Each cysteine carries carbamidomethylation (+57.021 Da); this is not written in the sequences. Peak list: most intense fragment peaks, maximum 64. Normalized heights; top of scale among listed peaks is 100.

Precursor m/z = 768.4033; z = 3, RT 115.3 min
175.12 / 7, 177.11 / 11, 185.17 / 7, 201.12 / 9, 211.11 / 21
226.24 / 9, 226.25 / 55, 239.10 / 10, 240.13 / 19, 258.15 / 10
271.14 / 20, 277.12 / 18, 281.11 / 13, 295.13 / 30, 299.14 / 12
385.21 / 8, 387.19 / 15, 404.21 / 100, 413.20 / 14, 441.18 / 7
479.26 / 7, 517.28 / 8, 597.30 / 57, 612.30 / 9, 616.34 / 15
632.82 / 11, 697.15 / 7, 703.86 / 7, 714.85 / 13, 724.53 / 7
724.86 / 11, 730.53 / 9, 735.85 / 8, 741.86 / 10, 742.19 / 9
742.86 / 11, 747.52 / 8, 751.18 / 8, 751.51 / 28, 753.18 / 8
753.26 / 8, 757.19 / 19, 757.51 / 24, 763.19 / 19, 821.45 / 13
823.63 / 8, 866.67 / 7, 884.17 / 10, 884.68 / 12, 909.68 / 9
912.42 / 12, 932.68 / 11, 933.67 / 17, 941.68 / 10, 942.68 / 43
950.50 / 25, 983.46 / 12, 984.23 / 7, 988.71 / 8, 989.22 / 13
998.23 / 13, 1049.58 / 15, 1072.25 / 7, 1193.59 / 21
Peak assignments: 479.26 -> y5+, 240.13 -> y5++, 821.45 -> y8+, 950.50 -> y9+, 1049.58 -> y10+, 413.20 -> b4+, 612.30 -> b6+, 385.21 -> a4+
Peptide candidates:
1. (-17.03)-QTTVQATGVASNLVETIQGAGFK (strong, 90%)
Formula: C100H163N27O35
Theoretical neutral mass: 2302.1805 Da
Matched intensity: 11%
Bond coverage: 6 of 22
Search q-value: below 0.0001

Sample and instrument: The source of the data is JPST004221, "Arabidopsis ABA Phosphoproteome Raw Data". The specimen is from Arabidopsis thaliana. Sample conditions: strain: Col-0; genotype: wild type; material: shoot; treatment: abscisic acid (ABA); dose: 50 µM; time: 90 min; extract: phosphopeptide enrichment (HAMMOC). The sample was digested using trypsin. Fragmentation: HCD; instrument: Q Exactive.